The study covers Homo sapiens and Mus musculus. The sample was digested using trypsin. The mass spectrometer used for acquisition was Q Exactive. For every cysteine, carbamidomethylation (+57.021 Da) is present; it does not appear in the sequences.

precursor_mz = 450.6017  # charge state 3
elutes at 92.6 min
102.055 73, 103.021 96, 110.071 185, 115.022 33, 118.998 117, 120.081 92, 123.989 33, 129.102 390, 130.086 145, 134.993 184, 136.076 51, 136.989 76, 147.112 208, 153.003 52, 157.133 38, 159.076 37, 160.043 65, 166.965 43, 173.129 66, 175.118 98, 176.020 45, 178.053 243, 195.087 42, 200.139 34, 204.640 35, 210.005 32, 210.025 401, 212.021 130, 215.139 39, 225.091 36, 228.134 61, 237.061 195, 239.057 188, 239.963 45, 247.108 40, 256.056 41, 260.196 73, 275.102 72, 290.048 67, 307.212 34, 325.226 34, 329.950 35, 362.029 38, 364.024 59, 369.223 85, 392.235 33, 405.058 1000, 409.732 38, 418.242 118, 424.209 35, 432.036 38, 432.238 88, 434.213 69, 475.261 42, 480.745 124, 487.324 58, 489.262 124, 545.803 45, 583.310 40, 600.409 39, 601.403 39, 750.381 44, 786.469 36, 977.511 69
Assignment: HGKLQDAINILK
ID confidence: very high
Formula: C60H104N18O17; Mass error: +0.4 ppm; Matched intensity: 27%; Backbone bonds with an ion: 7 of 11; Protein match: Leucine-rich PPR motif-containing protein, mitochondrial (LRPPRC, P42704); Location: 761-772
What each peak is:
110.071 → H immonium
129.102 → y1-18
130.086 → y1-17
147.112 → y1
195.087 → b2
260.196 → y2
432.238 → b8^2
480.745 → b9-17^2
487.324 → y4
489.262 → b9^2
545.803 → b10^2
600.409 → y5
750.381 → b7
786.469 → y7
977.511 → b9